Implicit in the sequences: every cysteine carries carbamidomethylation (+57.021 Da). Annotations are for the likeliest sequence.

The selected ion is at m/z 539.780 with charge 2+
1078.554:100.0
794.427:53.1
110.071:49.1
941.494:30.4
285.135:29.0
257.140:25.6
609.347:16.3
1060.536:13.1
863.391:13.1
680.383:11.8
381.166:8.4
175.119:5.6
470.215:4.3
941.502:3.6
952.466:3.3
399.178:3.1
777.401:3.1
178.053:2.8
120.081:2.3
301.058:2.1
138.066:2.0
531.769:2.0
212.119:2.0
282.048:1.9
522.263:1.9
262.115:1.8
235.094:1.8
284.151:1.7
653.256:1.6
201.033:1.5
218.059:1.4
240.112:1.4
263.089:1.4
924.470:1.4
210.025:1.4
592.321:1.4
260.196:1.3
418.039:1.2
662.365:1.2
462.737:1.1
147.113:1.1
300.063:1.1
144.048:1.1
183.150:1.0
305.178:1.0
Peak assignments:
imm. H: 110.071
imm. F: 120.081
y1: 175.119
a2: 257.140
b2: 285.135
y5^2+: 305.178
b3-18: 381.166
b3: 399.178
y8-17^2+: 462.737
b4: 470.215
y5-17: 592.321
y5: 609.347
y6: 680.383
y7-17: 777.401
y7: 794.427
y8-17: 924.470
y8: 941.494
precursor: 1078.554
Rank 1: HFNAPSHIR
Confidence: 99%
PTMs: none | Elemental formula: C48H71N17O12 | Calculated mass: 1077.5468 Da | Share of listed intensity explained: 83% | Protein match: Large ribosomal subunit protein uL24 (RPL26, P61254) | Taxon: Homo sapiens | Residues whose order the peaks leave open: P5-I8

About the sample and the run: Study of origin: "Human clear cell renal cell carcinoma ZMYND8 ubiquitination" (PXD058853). Sample origin: Homo sapiens. Recorded for this sample: strain: HEK293T; material: cell lysate immunoprecipitate; genotype: overexpression of tagged ZMYND8, ubiquitin and SPOP. Digested with trypsin. Which instrument? LTQ Orbitrap Elite. Peaks come from MaxQuant's processed lists, in which most multiply charged fragments are given as 1+.